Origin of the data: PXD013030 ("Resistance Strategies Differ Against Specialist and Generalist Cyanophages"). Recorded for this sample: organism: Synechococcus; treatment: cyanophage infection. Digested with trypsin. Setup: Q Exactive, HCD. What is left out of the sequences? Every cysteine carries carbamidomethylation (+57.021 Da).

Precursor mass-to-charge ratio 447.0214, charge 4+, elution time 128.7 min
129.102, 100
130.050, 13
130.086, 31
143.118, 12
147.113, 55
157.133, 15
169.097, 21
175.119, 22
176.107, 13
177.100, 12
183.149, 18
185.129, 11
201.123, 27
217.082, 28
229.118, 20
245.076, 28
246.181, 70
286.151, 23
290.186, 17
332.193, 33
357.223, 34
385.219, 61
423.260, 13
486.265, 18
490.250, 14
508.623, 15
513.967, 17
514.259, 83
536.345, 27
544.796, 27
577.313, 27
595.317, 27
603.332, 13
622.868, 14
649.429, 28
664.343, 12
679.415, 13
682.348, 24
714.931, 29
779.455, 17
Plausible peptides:
- KVEAIIRPFKLEDVK - favoured, 80%
- KVEAIIRPFKLDEVK - outside chance, 15%
More than one sequence is compatible with the scan.
Observed mass: 1784.056 Da
What each peak is, assuming the first:
129.10  y1-H2O+
246.18  y2+
147.11  y1+
130.09  y1-NH3+
714.93  y12++
779.46  y13++
513.97  b13+++
490.25  y4+
622.87  y10++
679.42  y11++
603.33  y5+